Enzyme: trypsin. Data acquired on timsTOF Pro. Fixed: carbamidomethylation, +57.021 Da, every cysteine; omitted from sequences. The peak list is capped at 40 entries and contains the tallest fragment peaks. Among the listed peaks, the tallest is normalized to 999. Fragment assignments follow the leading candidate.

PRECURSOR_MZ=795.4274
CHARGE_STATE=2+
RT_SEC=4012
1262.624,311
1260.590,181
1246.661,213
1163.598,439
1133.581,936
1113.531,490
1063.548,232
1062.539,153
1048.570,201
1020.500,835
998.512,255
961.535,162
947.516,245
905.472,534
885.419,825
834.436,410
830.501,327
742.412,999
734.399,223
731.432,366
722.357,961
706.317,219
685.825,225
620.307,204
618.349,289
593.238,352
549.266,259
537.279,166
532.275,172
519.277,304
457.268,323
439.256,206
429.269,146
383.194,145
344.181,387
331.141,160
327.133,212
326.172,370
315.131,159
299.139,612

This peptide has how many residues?
The peptide has 13 residues.

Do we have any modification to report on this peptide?
No, there is none to report.

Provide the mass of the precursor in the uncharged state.
1588.840 Da, from (m/z − 1.00728) × 2.

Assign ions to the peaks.
y6 (742.412); y9 (1133.581); y8 (1020.500); y7 (905.472); b3 (344.181); b3-H2O (326.172); b4 (457.268); y10 (1246.661); b4-H2O (439.256); y4 (532.275); a4 (429.269)

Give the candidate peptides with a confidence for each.
ETLILDYPLQQEK
Certainty: 99%
Probably co-isolated: ANEIDSMVLVGDVTK [z=2] - b3 (315.131); y5 (519.277); y6 (618.349); y7 (731.432); y8 (830.501); y9 (961.535); y10 (1048.570); y11 (1163.598)